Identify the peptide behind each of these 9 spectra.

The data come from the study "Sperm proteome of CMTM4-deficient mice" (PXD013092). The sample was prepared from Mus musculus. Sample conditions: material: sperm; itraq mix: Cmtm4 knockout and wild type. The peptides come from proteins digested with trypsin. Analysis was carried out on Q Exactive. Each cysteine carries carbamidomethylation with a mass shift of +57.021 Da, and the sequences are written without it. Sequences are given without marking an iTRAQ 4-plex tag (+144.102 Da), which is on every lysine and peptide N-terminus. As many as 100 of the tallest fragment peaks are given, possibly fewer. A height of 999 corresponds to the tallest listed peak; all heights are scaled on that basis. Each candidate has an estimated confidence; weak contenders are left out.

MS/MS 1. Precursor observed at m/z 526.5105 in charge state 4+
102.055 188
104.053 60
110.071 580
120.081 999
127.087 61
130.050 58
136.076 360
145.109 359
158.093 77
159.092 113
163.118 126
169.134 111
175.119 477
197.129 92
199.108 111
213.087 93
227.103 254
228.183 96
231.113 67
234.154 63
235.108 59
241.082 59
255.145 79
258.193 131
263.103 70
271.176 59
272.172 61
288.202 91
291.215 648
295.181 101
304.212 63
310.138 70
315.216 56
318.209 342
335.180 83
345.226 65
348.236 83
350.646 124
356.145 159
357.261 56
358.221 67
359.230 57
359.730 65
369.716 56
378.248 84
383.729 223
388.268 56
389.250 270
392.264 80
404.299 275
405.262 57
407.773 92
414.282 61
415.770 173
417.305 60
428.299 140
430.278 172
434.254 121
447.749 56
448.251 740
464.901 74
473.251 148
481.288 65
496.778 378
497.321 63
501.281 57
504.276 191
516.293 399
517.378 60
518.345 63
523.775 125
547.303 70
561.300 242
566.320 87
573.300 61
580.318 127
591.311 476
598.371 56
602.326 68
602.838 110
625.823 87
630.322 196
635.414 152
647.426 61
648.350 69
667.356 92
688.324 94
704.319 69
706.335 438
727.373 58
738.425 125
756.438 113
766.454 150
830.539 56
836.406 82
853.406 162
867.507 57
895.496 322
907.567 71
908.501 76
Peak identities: 175.119 y1; 288.202 y2; 389.250 y3; 504.276 y4; 591.311 y5; 706.335 y6; 853.406 y7; 417.305 b1; 635.414 b3; 318.209 b3 2+; 766.454 b4; 383.729 b4 2+; 895.496 b5; 448.251 b5 2+; 496.778 b6 2+; 561.300 b7 2+; 625.823 b8 2+; 158.093 y1-NH3; 271.176 y2-NH3; 573.300 y5-H2O; 688.324 y6-H2O; 199.108 int. EP-CO; 227.103 int. EP; 235.108 int. FD-CO; 263.103 int. FD; 356.145 int. EPE; 102.055 immonium E; 104.053 immonium M; 120.081 immonium F; 145.109 intact tag
Top hit: KFAMEPEEFDSDTLR (99%)
Calculated mass: 2102.0234 Da
Share of listed intensity explained: 48%
Backbone bonds with an ion: 13 of 14
From protein: Protein disulfide-isomerase A4 (Pdia4, P08003)

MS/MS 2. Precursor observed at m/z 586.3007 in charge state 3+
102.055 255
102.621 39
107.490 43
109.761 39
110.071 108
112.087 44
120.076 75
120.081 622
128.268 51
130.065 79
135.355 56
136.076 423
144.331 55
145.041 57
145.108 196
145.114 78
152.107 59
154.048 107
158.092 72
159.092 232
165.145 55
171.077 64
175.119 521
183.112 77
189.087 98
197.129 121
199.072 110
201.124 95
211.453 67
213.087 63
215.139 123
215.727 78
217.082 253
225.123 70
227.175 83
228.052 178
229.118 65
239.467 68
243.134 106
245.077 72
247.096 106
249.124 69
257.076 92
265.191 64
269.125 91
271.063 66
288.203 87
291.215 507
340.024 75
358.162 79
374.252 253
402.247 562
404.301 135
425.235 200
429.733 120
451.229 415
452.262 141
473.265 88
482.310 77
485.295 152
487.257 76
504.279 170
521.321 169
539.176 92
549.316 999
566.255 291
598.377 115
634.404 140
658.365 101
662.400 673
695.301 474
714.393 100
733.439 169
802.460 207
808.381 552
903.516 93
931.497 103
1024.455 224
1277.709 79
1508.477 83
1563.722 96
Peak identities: 175.119 y1; 451.229 y3; 566.255 y4; 695.301 y5; 808.381 y6; 1024.455 y8; 402.247 b3; 549.316 b4; 662.400 b5; 733.439 b6; 158.092 y1-NH3; 802.460 b7-H2O; 931.497 b8-H2O; 374.252 a3; 521.321 a4; 634.404 a5; 189.087 int. SE-CO; 199.072 int. SE-H2O; 215.139 int. EL-CO; 217.082 int. SE; 225.123 int. EL-H2O; 243.134 int. EL; 245.077 int. ED; 358.162 int. LED; 102.055 immonium E; 112.087 immonium R-NH3; 120.081 immonium F; 145.108 intact tag
Top hit: SGIFLASELEDFER (99%)
Calculated mass: 1755.8801 Da
Share of listed intensity explained: 58%
Backbone bonds with an ion: 9 of 13
From protein: Spatacsin (Spg11, Q3UHA3)

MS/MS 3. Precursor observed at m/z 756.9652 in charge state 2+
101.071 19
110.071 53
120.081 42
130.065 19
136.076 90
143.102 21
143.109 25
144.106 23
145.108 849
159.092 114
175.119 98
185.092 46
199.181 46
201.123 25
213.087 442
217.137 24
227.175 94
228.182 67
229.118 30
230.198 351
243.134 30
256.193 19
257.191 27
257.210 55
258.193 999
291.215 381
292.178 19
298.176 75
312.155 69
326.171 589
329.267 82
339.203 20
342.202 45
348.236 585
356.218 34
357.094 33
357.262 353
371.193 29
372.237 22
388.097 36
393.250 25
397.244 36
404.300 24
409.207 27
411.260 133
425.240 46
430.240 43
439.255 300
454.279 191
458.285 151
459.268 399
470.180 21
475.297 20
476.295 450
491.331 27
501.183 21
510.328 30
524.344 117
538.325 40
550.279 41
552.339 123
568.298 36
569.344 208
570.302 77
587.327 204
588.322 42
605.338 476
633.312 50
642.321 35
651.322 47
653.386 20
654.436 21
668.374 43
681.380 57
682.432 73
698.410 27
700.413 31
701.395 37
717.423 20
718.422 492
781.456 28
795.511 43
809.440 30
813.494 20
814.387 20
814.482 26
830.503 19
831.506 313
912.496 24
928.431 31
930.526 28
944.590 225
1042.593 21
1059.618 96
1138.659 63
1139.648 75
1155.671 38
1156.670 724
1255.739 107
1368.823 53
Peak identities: 291.215 y1; 348.236 y2; 476.295 y3; 605.338 y4; 718.422 y5; 831.506 y6; 944.590 y7; 1059.618 y8; 1156.670 y9; 1255.739 y10; 258.193 b1; 357.262 b2; 569.344 b4; 682.432 b5; 795.511 b6; 458.285 y3-H2O; 459.268 y3-NH3; 587.327 y4-H2O; 700.413 y5-H2O; 701.395 y5-NH3; 813.494 y6-H2O; 814.482 y6-NH3; 1042.593 y8-NH3; 1138.659 y9-H2O; 1139.648 y9-NH3; 230.198 a1; 329.267 a2; 185.092 int. PD-CO; 199.181 int. IL-CO; 201.123 int. DI-CO; 213.087 int. PD; 227.175 int. IL; 229.118 int. DI; 243.134 int. LE; 312.155 int. VPD; 326.171 int. PDI; 342.202 int. DIL; 356.218 int. LLE; 371.193 int. LEQ; 425.240 int. VPDI; 439.255 int. PDIL; 552.339 int. PDILL; 681.380 int. PDILLE; 101.071 immonium Q; 145.108 intact tag
Top hit: IVPDILLEQGK (99%)
Calculated mass: 1511.9167 Da
Share of listed intensity explained: 81%
Backbone bonds with an ion: 10 of 10
From protein: Citrate synthase (Csl, Q80X68)

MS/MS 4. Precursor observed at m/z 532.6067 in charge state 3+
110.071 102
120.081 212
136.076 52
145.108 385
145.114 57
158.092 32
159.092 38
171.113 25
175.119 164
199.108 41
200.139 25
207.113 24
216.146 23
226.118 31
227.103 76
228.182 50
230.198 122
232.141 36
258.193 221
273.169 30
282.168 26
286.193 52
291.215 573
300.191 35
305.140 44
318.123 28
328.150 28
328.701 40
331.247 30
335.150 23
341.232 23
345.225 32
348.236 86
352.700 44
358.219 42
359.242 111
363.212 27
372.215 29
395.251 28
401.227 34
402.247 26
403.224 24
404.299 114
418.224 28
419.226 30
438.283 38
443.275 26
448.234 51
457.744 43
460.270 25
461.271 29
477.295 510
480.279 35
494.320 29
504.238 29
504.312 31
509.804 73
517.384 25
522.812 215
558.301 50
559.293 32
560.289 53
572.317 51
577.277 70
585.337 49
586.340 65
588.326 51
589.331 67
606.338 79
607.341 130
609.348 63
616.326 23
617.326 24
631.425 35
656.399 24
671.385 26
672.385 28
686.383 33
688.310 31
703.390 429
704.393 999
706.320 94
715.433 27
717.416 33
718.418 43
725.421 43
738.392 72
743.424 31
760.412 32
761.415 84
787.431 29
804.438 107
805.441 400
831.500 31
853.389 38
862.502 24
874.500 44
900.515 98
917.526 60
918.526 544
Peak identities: 175.119 y1; 335.150 y2; 448.234 y3; 577.277 y4; 706.320 y5; 853.389 y6; 300.191 b4 2+; 656.399 b5; 328.701 b5 2+; 743.424 b6; 372.215 b6 2+; 158.092 y1-NH3; 318.123 y2-NH3; 688.310 y5-H2O; 725.421 b6-H2O; 363.212 b6-H2O 2+; 715.433 a6; 120.081 immonium F; 145.108 intact tag
Top hit: RGLQGSFEELCR (90%)
Calculated mass: 1594.8008 Da
Share of listed intensity explained: 16%
Backbone bonds with an ion: 8 of 11
From protein: Long-chain-fatty-acid--CoA ligase 1 (Acsl1, P41216)

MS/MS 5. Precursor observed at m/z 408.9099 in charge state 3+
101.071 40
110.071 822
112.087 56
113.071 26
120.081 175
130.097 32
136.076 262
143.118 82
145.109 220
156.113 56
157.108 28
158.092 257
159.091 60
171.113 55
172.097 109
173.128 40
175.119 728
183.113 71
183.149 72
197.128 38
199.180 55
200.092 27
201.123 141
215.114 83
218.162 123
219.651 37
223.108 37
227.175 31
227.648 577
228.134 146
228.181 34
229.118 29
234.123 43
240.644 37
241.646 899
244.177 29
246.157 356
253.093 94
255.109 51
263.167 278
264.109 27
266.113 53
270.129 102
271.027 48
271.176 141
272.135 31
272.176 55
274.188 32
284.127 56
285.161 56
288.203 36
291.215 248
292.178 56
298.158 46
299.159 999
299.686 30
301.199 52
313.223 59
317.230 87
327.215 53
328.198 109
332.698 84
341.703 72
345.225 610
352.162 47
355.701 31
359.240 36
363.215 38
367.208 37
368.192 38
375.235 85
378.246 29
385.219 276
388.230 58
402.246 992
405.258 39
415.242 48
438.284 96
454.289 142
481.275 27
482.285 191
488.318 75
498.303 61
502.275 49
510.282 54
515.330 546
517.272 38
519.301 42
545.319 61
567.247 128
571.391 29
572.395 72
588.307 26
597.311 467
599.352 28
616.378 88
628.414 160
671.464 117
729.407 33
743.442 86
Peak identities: 175.119 y1; 288.203 y2; 402.246 y4; 515.330 y5; 628.414 y6; 743.442 y7; 246.157 b1; 345.225 b2; 482.285 b3; 241.646 b3 2+; 597.311 b4; 299.159 b4 2+; 355.701 b5 2+; 157.108 y1-H2O; 158.092 y1-NH3; 271.176 y2-NH3; 328.198 y3-NH3; 385.219 y4-NH3; 498.303 y5-NH3; 363.215 y7-H2O 2+; 327.215 b2-H2O; 218.162 a1; 317.230 a2; 454.289 a3; 143.118 int. IG-CO; 171.113 int. IG; 199.180 int. LI-CO; 201.123 int. DL-CO; 227.175 int. LI; 228.134 int. IGG; 229.118 int. DL; 253.093 int. HD; 352.162 int. VHD; 110.071 immonium H; 112.087 immonium R-NH3; 145.109 intact tag
Top hit: TVHDLIGGLR (99%)
Calculated mass: 1223.7108 Da
Share of listed intensity explained: 66%
Backbone bonds with an ion: 8 of 9
From protein: Profilin-3 (Pfn3, Q9DAD6)

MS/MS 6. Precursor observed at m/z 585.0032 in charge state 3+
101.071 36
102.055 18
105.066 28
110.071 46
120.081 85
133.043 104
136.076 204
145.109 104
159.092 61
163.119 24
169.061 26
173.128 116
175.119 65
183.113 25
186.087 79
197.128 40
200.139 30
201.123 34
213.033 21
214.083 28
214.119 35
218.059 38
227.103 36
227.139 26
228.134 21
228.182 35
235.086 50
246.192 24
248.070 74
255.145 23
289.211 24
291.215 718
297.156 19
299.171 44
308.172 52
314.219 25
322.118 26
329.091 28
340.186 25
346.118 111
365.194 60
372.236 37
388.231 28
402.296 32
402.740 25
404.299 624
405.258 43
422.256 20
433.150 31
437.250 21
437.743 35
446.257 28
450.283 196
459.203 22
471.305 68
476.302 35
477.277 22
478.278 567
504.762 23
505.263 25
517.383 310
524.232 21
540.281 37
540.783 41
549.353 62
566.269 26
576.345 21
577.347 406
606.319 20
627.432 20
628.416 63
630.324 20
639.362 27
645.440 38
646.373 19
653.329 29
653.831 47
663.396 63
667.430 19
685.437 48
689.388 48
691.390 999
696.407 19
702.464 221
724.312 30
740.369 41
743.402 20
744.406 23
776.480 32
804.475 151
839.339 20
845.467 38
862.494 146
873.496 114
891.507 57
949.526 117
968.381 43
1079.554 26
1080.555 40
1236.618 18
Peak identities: 291.215 y1; 404.299 y2; 517.383 y3; 645.440 y4; 702.464 y5; 862.494 y6; 949.526 y7; 308.172 b1; 365.194 b2; 478.278 b3; 577.347 b4; 691.390 b5; 804.475 b6; 891.507 b7; 1236.618 b10; 627.432 y4-H2O; 628.416 y4-NH3; 685.437 y5-NH3; 845.467 y6-NH3; 873.496 b7-H2O; 450.283 a3; 549.353 a4; 663.396 a5; 776.480 a6; 173.128 int. IS-CO; 183.113 int. IS-H2O; 186.087 int. GQ; 200.139 int. NI-CO; 201.123 int. IS; 214.119 int. VN; 218.059 int. CG; 228.134 int. NI; 248.070 int. SC; 299.171 int. GQL; 346.118 int. CGQ; 433.150 int. SCGQ; 459.203 int. CGQL; 101.071 immonium Q; 133.043 immonium C(cam); 136.076 immonium Y; 145.109 intact tag
Top hit: YGLVNISCGQLLK (99%)
Calculated mass: 1751.9848 Da
Share of listed intensity explained: 77%
Backbone bonds with an ion: 12 of 12
From protein: Adenylate kinase 8 (Ak8, Q32M07)

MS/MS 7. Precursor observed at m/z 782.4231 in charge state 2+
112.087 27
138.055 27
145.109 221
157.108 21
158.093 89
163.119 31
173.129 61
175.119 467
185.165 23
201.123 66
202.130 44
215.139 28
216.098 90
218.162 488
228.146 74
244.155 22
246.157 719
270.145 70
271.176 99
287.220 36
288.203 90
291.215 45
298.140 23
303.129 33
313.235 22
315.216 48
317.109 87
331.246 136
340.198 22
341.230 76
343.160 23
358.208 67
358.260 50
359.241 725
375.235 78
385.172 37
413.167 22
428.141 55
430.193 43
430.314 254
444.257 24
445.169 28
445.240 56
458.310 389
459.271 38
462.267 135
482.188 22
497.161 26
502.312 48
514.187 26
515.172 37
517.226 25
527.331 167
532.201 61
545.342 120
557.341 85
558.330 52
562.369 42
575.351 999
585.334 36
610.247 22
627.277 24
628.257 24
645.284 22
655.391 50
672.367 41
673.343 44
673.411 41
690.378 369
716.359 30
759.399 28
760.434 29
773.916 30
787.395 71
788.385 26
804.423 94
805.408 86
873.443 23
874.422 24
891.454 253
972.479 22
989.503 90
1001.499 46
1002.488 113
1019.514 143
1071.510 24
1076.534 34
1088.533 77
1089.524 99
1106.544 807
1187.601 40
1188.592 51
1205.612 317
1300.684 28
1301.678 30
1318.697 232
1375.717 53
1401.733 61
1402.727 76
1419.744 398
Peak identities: 175.119 y1; 288.203 y2; 375.235 y3; 462.267 y4; 575.351 y5; 690.378 y6; 804.423 y7; 891.454 y8; 1019.514 y9; 1106.544 y10; 1205.612 y11; 1318.697 y12; 246.157 b1; 359.241 b2; 458.310 b3; 545.342 b4; 760.434 b6; 989.503 b8; 157.108 y1-H2O; 158.093 y1-NH3; 271.176 y2-NH3; 358.208 y3-NH3; 444.257 y4-H2O; 445.240 y4-NH3; 557.341 y5-H2O; 558.330 y5-NH3; 672.367 y6-H2O; 787.395 y7-NH3; 873.443 y8-H2O; 874.422 y8-NH3; 1001.499 y9-H2O; 1002.488 y9-NH3; 1088.533 y10-H2O; 1089.524 y10-NH3; 1187.601 y11-H2O; 1188.592 y11-NH3; 1300.684 y12-H2O; 1301.678 y12-NH3; 341.230 b2-H2O; 527.331 b4-H2O; 655.391 b5-H2O; 972.479 b8-NH3; 218.162 a1; 331.246 a2; 430.314 a3; 773.916 parent-NH3 2+; 173.129 int. LS-CO; 201.123 int. LS; 216.098 int. SQ; 303.129 int. SQS; 317.109 int. SND; 343.160 int. NDL; 430.193 int. SNDL; 445.169 int. QSND; 112.087 immonium R-NH3; 145.109 intact tag
Top hit: TLVSQSNDLSSLR (99%)
Calculated mass: 1562.8386 Da
Share of listed intensity explained: 82%
Backbone bonds with an ion: 12 of 12
From protein: Sperm acrosome-associated protein 9 (Spaca9, Q7TPM5)

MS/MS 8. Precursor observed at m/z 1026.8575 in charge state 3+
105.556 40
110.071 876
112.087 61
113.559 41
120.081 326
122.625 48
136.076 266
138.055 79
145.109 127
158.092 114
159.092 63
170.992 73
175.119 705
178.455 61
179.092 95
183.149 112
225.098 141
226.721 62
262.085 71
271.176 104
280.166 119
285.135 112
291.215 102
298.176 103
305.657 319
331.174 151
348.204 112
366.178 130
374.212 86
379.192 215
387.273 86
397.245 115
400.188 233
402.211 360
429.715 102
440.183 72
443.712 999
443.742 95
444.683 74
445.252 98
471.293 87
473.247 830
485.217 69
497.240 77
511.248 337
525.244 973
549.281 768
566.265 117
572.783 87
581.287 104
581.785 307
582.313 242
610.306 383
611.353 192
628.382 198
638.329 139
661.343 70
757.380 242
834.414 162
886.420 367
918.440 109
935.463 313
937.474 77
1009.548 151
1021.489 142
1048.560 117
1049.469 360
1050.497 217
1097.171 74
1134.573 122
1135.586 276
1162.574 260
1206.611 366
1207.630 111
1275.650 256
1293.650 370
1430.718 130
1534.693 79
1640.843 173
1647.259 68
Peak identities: 175.119 y1; 549.281 y4; 834.414 y7; 935.463 y8; 1135.586 y10; 1206.611 y11; 1293.650 y12; 1430.718 y13; 1640.843 y15; 331.174 b2; 402.211 b3; 473.247 b4; 610.306 b5; 305.657 b5 2+; 757.380 b6; 379.192 b6 2+; 886.420 b7; 443.712 b7 2+; 525.244 b8 2+; 1162.574 b9; 581.785 b9 2+; 1275.650 b10; 638.329 b10 2+; 158.092 y1-NH3; 271.176 y2-NH3; 918.440 y8-NH3; 572.783 b9-H2O 2+; 374.212 a3; 445.252 a4; 582.313 a5; 1134.573 a9; 225.098 int. HS; 262.085 int. TC; 285.135 int. HF; 348.204 int. PLH; 440.183 int. FEY; 485.217 int. AHFE; 110.071 immonium H; 112.087 immonium R-NH3; 120.081 immonium F; 136.076 immonium Y; 145.109 intact tag
Top hit: GEAAHFEYLLYPLHSASITGLDTCIR (99%)
Calculated mass: 3077.5402 Da
Share of listed intensity explained: 74%
Backbone bonds with an ion: 18 of 25
From protein: Cilia- and flagella-associated protein 57 (Cfap57, Q9D180)

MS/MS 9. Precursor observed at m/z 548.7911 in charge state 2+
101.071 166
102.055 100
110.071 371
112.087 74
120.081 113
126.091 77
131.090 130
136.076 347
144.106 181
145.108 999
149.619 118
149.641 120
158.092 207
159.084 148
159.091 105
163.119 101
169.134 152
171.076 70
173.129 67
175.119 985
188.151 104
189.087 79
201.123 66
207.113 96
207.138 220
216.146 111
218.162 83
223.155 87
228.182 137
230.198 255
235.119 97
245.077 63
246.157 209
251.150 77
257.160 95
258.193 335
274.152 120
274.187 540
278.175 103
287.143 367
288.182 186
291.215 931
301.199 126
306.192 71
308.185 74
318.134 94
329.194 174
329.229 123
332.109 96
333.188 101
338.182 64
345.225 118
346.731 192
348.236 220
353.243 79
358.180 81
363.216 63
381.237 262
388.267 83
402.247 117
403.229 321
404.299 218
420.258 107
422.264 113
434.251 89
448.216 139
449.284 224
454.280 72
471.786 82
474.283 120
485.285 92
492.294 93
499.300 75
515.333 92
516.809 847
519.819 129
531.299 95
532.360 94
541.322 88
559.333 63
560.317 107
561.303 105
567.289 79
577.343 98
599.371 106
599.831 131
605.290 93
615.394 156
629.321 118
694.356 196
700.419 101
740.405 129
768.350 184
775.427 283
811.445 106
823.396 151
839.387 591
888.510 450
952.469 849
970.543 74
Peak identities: 175.119 y1; 274.187 y2; 403.229 y3; 605.290 y5; 768.350 y6; 839.387 y7; 258.193 b1; 329.229 b2; 492.294 b3; 694.356 b5; 823.396 b6; 158.092 y1-NH3; 257.160 y2-NH3; 474.283 b3-H2O; 230.198 a1; 332.109 int. SDE; 102.055 immonium E; 112.087 immonium R-NH3; 136.076 immonium Y; 145.108 intact tag
Top hit: IAYSDEVR (99%)
Calculated mass: 1095.5682 Da
Share of listed intensity explained: 32%
Backbone bonds with an ion: 6 of 7
From protein: Vesicle transport through interaction with t-SNAREs homolog 1A (Vti1a, O89116)